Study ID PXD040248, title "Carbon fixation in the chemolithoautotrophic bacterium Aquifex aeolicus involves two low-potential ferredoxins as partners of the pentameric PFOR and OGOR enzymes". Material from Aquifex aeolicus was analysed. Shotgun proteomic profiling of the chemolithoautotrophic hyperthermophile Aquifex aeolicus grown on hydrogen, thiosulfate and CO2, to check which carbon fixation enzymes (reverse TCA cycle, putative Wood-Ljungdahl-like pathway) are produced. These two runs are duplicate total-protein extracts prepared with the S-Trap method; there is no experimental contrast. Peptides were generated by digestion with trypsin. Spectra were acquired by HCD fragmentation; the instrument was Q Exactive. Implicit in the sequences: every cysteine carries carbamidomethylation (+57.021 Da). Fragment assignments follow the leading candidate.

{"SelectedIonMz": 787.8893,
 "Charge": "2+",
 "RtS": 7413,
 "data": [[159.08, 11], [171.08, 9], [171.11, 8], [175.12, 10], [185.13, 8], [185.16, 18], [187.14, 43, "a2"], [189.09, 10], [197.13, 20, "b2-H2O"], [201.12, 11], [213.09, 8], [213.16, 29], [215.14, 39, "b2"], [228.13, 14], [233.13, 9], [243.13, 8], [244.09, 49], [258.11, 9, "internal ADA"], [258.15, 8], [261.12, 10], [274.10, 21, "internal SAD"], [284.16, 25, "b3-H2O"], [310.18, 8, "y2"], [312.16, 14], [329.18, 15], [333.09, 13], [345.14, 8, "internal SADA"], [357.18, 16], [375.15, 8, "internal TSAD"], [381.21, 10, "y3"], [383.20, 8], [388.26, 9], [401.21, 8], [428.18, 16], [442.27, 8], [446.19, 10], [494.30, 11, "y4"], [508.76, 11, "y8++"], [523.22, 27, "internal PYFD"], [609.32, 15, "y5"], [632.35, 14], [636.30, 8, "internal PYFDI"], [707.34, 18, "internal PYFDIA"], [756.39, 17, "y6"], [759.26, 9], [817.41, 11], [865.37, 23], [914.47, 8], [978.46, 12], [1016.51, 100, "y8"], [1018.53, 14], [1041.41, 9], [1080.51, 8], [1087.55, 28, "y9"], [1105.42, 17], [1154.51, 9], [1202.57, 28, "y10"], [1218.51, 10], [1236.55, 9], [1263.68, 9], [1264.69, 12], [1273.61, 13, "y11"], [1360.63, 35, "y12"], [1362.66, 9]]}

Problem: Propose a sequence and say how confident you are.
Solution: ITSADAPYFDIAYK
ID confidence: 99%
Could also be: none close

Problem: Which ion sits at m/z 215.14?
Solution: The peak at m/z 215.14 comes from b2, that is, the first 2 residues (IT), charge 1+.

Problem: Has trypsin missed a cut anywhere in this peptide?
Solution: Missed cleavages: none.

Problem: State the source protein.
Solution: Nicotinate phosphoribosyltransferase (aq_1056, O67155), residues 310 to 323.